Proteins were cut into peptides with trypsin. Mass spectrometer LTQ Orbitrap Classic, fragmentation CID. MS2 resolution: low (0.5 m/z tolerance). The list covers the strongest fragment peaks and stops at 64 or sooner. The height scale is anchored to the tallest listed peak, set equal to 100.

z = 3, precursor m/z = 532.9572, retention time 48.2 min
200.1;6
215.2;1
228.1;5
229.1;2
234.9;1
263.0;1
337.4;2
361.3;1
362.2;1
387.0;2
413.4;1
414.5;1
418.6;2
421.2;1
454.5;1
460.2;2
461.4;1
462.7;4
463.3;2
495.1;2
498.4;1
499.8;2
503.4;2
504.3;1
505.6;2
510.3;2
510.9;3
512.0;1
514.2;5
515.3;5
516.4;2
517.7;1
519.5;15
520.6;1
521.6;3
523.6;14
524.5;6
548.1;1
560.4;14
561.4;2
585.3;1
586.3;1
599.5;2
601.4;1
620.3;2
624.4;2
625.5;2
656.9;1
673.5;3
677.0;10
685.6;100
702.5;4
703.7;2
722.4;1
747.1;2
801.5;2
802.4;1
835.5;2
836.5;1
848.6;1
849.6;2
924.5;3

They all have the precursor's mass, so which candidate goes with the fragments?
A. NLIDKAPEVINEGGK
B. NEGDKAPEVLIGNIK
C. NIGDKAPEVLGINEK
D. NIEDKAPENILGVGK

C, which is NIGDKAPEVLGINEK. Matched b and y fragment ions: 3 for A, 2 for B, 15 for C and 4 for D.

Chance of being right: 99%
Assigned peaks:
* 200.1 = a2+
* 228.1 = b2+
* 337.4 = y6++
* 462.7 = b9++
* 519.5 = b10++
* 560.4 = y5+
* 561.4 = y5+ isotope
* 673.5 = y6+
* 685.6 = y13++
* 924.5 = b9+